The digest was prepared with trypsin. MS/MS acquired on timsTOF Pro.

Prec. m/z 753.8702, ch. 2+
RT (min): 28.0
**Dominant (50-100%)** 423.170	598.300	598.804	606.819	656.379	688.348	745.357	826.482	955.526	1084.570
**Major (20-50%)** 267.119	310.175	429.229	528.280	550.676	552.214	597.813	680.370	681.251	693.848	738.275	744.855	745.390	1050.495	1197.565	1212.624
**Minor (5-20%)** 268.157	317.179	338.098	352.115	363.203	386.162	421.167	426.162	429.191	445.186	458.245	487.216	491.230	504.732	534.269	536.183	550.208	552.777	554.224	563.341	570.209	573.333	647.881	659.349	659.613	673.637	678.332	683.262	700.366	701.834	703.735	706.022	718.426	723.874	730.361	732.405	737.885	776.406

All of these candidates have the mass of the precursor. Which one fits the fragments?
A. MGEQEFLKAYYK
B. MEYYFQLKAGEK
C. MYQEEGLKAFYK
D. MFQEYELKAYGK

The answer is C. In terms of matched b and y ions, the counts are 3 for A, 1 for B, 15 for C and 1 for D.

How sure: firm
Peak annotations:
267.119  a(2)
310.175  y(2)
423.170  b(3)
528.280  y(4)
534.269  y(9)-NH3++
552.214  b(4)
597.813  y(10)-H2O++
598.300  y(10)-NH3++
598.804  y(10)-NH3++ iso1
606.819  y(10)++
656.379  y(5)
681.251  b(5)
688.348  y(11)++
738.275  b(6)
744.855  parent-H2O++
745.357  parent-NH3++
826.482  y(7)
955.526  y(8)
1050.495  b(9)
1084.570  y(9)
1197.565  b(10)
1212.624  y(10)